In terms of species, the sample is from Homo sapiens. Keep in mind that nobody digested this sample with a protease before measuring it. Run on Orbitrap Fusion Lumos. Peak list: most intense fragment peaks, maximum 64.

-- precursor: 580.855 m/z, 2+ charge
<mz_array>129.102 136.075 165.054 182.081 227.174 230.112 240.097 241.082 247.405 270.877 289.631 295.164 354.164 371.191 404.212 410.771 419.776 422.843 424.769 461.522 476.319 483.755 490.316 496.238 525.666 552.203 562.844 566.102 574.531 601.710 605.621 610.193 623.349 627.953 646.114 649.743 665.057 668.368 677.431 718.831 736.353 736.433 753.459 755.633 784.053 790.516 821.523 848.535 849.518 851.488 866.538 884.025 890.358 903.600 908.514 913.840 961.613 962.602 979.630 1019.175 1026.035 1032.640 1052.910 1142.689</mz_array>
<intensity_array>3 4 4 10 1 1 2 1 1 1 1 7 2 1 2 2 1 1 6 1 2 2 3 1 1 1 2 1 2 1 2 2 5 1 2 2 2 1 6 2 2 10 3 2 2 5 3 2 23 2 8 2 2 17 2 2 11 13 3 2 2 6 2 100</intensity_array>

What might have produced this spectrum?
1. QELIRLLLY (99%)

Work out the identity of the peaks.
- imm(Y), 136.075
- y1, 182.081
- int LI, 227.174
- a2, 230.112
- b2-H2O, 240.097
- b2-NH3, 241.082
- y2, 295.164
- b3-NH3, 354.164
- b3, 371.191
- b7-H2O(2+), 424.769
- b8(2+), 490.316
- b5-NH3, 623.349
- y5, 677.431
- b6-NH3, 736.433
- b6, 753.459
- y6, 790.516
- b7-H2O, 848.535
- b7-NH3, 849.518
- b7, 866.538
- y7, 903.600
- b8-H2O, 961.613
- b8-NH3, 962.602
- b8, 979.630
- y8, 1032.640